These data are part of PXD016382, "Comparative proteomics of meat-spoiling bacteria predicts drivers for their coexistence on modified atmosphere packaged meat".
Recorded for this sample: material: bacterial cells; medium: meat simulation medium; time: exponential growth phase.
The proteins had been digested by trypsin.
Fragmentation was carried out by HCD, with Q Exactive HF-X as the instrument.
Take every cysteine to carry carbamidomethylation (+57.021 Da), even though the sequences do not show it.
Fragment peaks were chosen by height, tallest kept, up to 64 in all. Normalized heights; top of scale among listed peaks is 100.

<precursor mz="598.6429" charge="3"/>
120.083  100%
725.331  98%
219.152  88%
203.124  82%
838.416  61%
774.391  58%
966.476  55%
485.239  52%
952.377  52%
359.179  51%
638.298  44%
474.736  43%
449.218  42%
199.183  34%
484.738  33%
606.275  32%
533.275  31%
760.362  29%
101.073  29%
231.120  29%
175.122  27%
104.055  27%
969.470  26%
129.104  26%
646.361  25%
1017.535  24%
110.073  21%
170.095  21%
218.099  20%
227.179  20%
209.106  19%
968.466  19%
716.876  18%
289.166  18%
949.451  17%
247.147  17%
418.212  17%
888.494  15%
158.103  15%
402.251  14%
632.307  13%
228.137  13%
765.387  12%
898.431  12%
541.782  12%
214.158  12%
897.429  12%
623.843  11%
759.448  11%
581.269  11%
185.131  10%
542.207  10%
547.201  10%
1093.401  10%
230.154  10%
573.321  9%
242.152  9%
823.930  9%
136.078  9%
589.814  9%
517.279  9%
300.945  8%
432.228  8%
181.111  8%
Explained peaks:
y1 +R: 175.122
y3 +QE: 432.228
y4 +T: 533.275
y5 +L: 646.361
y6 +I: 759.448
y7 +E: 888.494
y8 +E: 1017.535
y9^2 +K: 573.321
y10^2 +T: 623.843
y12^2 +GE: 716.876
y13^2 +D: 774.391
y14^2 +V: 823.930
b2 +FV: 247.147
y13-18^2: 765.387
b7-17: 760.362
a2: 219.152
Imm-Q: 101.073
Imm-F: 120.083
Ranked matches:
* FVDGETKEEILTQER (99%)
PTMs: none
Formula: C77H124N20O29
Calculated mass: 1792.8843 Da
Precursor mass error: +12.6 ppm
Explained intensity: 31%
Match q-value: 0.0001
Observed mass: 1792.907 Da
Order taken from the database: G4-E5, Q13-E14
Likely interfering peptide: MVQLSGYENR, 2+, precursor 598.80. Ions: b2 231.120, y2 289.166, b3 359.179, y3 418.212, y5 638.298, y6 725.331, y7 838.416, y8 966.476